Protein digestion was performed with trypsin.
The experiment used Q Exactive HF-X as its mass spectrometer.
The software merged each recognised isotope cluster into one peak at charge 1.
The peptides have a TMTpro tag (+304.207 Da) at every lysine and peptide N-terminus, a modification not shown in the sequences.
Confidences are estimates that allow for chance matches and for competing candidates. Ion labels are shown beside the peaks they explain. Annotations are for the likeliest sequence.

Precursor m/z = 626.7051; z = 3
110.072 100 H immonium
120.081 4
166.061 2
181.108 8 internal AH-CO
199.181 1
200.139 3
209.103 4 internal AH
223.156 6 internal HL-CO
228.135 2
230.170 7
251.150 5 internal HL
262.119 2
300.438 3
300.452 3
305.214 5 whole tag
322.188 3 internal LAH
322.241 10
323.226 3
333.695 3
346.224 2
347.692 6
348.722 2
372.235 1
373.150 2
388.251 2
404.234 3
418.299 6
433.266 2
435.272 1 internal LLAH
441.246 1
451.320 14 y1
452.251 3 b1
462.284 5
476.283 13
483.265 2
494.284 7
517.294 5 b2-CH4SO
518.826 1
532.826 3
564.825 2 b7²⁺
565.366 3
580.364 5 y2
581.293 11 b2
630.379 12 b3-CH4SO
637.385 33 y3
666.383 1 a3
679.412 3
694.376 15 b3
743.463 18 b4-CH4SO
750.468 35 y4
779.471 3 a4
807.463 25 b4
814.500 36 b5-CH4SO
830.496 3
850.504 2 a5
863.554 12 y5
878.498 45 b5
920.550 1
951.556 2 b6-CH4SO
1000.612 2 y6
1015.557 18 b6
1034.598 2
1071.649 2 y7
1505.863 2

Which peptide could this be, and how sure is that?
#1 M(ox)ELLAHLLGEK [confident, 99%]

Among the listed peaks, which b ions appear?
b1, b2, b3, b4, b5, b6 and b7.